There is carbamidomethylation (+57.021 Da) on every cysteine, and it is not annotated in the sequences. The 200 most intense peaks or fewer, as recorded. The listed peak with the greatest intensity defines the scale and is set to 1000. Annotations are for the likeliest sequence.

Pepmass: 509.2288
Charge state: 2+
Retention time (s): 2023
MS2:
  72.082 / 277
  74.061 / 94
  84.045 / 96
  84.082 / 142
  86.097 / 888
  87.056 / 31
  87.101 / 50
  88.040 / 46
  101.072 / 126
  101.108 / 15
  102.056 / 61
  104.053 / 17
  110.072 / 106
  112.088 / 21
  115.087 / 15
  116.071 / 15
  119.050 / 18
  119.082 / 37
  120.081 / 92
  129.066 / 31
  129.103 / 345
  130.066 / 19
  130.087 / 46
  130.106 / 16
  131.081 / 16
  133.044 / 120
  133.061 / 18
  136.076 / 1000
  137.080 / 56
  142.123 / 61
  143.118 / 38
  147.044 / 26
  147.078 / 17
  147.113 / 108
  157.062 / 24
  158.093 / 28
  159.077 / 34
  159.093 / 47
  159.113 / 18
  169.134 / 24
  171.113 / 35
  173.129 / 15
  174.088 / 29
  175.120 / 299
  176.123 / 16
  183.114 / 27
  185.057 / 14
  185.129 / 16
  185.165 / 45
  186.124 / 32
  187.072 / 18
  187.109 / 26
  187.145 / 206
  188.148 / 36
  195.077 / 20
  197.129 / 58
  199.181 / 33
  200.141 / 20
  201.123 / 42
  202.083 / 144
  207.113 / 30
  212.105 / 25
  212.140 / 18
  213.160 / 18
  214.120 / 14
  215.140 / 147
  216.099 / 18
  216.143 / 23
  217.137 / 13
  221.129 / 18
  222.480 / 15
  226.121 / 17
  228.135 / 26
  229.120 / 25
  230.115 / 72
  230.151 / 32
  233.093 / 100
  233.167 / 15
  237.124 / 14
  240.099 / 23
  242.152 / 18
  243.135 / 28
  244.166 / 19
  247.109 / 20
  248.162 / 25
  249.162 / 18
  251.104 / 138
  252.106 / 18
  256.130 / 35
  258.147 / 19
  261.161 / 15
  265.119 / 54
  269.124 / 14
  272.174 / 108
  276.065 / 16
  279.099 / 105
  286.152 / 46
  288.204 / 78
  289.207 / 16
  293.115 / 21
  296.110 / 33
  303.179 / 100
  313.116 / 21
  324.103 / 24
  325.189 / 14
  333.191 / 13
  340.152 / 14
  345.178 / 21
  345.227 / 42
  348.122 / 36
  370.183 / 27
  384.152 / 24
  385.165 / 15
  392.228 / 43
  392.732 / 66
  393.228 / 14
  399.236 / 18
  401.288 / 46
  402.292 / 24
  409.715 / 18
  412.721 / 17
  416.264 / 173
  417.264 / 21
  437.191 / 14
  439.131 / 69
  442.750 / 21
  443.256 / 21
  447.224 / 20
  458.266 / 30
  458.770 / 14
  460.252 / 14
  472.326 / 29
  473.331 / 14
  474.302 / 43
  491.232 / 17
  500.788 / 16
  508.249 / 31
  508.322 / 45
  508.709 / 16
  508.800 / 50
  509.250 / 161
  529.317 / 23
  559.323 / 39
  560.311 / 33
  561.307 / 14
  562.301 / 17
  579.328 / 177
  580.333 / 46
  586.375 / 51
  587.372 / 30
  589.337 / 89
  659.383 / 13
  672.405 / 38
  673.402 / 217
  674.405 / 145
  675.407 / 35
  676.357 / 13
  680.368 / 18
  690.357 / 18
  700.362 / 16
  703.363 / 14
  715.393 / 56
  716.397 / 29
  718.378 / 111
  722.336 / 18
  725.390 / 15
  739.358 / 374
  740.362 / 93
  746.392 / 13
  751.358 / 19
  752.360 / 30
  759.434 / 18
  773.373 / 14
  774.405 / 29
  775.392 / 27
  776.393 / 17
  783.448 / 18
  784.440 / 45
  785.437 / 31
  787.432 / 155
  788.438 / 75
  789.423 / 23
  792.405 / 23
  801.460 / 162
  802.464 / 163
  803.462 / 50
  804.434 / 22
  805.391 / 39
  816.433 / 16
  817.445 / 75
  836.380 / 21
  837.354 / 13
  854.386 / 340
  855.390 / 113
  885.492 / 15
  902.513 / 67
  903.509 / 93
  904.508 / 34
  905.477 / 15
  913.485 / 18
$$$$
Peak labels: 175.120 = y1 | 303.179 = y2 | 416.264 = y3 | 579.328 = y4 | 739.358 = y5 | 370.183 = y5^2 | 854.386 = y6 | 279.099 = b2 | 439.131 = b3 | 158.093 = y1-NH3 | 286.152 = y2-NH3 | 399.236 = y3-NH3 | 562.301 = y4-NH3 | 722.336 = y5-NH3 | 836.380 = y6-H2O | 837.354 = y6-NH3 | 251.104 = a2 | 242.152 = internal LQ | 276.065 = internal DC | 296.110 = internal CY-CO | 324.103 = internal CY | 437.191 = internal CYL | 84.045 = imm. Q-NH3 | 86.097 = imm. L/I | 88.040 = imm. D | 101.072 = imm. Q | 112.088 = imm. R-NH3 | 133.044 = imm. C(cam) | 136.076 = imm. Y | 87.101 = imm. L/I M+1 | 137.080 = imm. Y M+1 | 176.123 = y1 M+1 | 252.106 = a2 M+1 | 417.264 = y3 M+1 | 580.333 = y4 M+1 | 740.362 = y5 M+1 | 855.390 = y6 M+1
Leading candidate: YDCYLQR
Confidence in the match: near certain
Other possibilities: n/a
PTMs: only the fixed ones; Elemental formula: C44H64N12O14S; Monoisotopic mass: 1016.4386 Da; Precursor error: +4.4 ppm; Share of listed intensity explained: 40%; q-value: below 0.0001; Source protein: F-box only protein 5 (FBXO5, Q9UKT4); Observed mass: 1016.443 Da; Residues whose order the peaks leave open: none
Probable second peptide in the scan: ITQSNAILR [z=2] - 215.140 = b2 | 288.204 = y2 | 401.288 = y3 | 472.326 = y4 | 673.402 = y6 | 801.460 = y7 | 902.513 = y8

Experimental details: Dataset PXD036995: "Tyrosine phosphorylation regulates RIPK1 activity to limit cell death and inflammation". Taxon: Homo sapiens. The study asks how tyrosine phosphorylation of RIPK1 regulates TNF-induced cell death and inflammation. For the proteomics part, Flag-tagged human RIPK1 was overexpressed in HEK293T cells and immunoprecipitated to identify associated proteins, including candidate kinases, by LC-MS/MS of excised gel bands. The proteins underwent trypsin digestion. Tandem mass spectra were obtained on Orbitrap Fusion by means of HCD fragmentation.